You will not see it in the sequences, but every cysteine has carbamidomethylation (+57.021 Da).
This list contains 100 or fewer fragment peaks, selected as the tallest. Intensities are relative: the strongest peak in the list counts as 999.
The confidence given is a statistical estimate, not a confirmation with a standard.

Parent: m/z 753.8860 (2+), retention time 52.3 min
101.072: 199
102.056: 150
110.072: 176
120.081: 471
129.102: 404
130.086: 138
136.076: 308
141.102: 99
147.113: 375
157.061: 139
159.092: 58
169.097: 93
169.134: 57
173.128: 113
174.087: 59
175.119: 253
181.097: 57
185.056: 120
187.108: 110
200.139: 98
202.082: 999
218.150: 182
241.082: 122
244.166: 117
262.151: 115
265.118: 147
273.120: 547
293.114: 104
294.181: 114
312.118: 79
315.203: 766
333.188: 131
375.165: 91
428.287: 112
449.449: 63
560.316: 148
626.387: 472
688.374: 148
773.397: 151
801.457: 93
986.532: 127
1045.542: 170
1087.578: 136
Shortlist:
* SNAFTCSLPTLPAK | 0.99
Precursor error: +1.7 ppm; Matched intensity: 60%; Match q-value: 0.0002; Source protein: Neutrophil cytosol factor 4 (NCF4, A0A3Q2HP23); Position in protein: 156-169; Species: Equus caballus; Neutral mass: 1505.757 Da
Peak labels:
b2	202.082
y3	315.203
b3	273.120
y6	626.387
F immonium	120.081
y1-H2O	129.102
y1	147.113
y2	218.150
y1-NH3	130.086
y10	1087.578
y9	986.532
b2-NH3	185.056
y4	428.287
internal-PA-CO	141.102
y2-H2O	200.139
internal-PA	169.097
a2	174.087

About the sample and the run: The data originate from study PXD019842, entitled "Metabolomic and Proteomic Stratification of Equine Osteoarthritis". The material is from Equus caballus. Sample details: material: synovial fluid; extract: ProteoMiner depleted. Peptides were produced with trypsin as the protease. Analysis was carried out on Q Exactive.